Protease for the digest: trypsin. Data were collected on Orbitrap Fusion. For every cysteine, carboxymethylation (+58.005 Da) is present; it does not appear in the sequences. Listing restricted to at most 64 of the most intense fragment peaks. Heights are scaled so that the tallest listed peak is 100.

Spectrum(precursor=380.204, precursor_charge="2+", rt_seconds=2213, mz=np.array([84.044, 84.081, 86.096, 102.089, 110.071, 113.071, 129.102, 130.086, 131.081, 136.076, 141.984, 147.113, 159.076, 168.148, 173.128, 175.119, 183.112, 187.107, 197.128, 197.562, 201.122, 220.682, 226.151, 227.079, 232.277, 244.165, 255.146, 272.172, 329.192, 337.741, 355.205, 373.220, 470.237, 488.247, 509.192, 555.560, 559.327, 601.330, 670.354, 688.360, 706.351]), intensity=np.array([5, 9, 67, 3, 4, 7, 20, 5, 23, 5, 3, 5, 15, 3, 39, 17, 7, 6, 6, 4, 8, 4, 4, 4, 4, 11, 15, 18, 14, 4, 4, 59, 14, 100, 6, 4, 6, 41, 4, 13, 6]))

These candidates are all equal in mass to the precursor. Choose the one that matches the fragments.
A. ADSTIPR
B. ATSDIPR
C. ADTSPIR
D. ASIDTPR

D - ASIDTPR. Matches among the b and y ions: 3 for A, 3 for B, 2 for C and 7 for D.

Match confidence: 0.99
Ions assigned: immonium L/I 86.096 | a2 131.081 | b2 159.076 | int SI-CO 173.128 | y1 175.119 | int SI-H2O 183.112 | int SI 201.122 | a3 244.165 | y2-NH3 255.146 | y2 272.172 | y3-H2O 355.205 | y3 373.220 | y4-H2O 470.237 | y4 488.247 | y5 601.330 | y6-H2O 670.354 | y6 688.360